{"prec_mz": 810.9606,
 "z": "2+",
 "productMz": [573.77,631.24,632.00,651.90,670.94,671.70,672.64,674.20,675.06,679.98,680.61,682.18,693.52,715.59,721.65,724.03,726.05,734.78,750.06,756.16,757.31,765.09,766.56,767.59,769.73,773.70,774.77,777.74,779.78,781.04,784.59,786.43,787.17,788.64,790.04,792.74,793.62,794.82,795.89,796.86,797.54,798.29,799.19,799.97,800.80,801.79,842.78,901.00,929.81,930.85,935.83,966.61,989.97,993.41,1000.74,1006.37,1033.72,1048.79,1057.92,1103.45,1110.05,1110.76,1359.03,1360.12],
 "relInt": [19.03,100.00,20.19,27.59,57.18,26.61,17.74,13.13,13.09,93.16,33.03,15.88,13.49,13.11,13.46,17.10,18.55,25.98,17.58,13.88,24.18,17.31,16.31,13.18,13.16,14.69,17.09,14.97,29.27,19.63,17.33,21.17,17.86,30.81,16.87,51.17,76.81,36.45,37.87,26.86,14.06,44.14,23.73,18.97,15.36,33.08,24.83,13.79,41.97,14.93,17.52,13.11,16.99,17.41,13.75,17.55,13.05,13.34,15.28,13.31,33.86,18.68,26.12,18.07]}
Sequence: YVGPFQSGLVTILAR, probable
Modified residues: none; Molecular formula: C76H121N19O20; Calculated mass: 1619.9035 Da; Cleavages seen: 5 of 14; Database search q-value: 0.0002
Annotated peaks: y13++ (679.98); y9+ (929.81); parent-H2O++ (801.79); y13+ (1359.03); y8+ (842.78); y5+ (573.77); y13+ M+1 (1360.12); y10+ (1057.92); y9+ M+1 (930.85); b10+ (1048.79)

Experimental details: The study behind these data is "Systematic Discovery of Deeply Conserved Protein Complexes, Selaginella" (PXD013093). The sample is from Selaginella moellendorffii. The sample: run type: fraction series; material: green tissue; extract: native protein extract, size exclusion chromatography; fraction: SEC fraction 06. The digestion used trypsin. Spectra from Orbitrap Fusion Lumos. Expect fragment mass errors of up to 0.5 m/z.